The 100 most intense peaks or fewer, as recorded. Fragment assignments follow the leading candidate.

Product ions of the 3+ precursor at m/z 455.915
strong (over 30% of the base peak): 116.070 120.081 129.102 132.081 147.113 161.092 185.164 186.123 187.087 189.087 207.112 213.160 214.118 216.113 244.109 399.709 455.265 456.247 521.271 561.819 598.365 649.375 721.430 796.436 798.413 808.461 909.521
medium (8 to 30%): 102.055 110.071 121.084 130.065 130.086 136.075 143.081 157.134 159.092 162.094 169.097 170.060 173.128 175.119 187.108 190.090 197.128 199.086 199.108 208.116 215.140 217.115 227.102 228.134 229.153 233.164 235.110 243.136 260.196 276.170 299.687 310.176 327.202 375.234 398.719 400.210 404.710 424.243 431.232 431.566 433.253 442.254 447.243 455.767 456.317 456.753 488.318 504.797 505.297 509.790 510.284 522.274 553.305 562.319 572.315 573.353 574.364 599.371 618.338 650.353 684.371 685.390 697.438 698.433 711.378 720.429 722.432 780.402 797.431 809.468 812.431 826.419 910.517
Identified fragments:
147.113 y1+ +K
310.176 y2+ +Y
521.271 y4+ +PN
649.375 y5+ +K
796.436 y6+ +F
398.719 y6++
909.521 y7+ +I
504.797 y8++ +V
561.819 y9++ +N
244.109 b2+ +GW
129.102 y1-H2O+
130.086 y1-NH3+
553.305 y9-NH3++
216.113 a2+
327.202 int. NVI
120.081 immonium F
136.075 immonium Y
159.092 immonium W
121.084 immonium F iso1
217.115 a2+ iso1
505.297 y8++ iso1
522.274 y4+ iso1
562.319 y9++ iso1
910.517 y7+ iso1
Possible identities:
#1 GWNVIFKPNYK (near certain, 99%)
Elemental formula: C67H96N16O15
Bond coverage: 8 of 10
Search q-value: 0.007
Residues the ladder does not order: G1-W2, P8-N9

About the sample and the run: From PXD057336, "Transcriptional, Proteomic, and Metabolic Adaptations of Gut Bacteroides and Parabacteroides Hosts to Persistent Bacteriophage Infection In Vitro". Cleavage enzyme: trypsin. MS/MS on Orbitrap Exploris 480, fragmentation by HCD.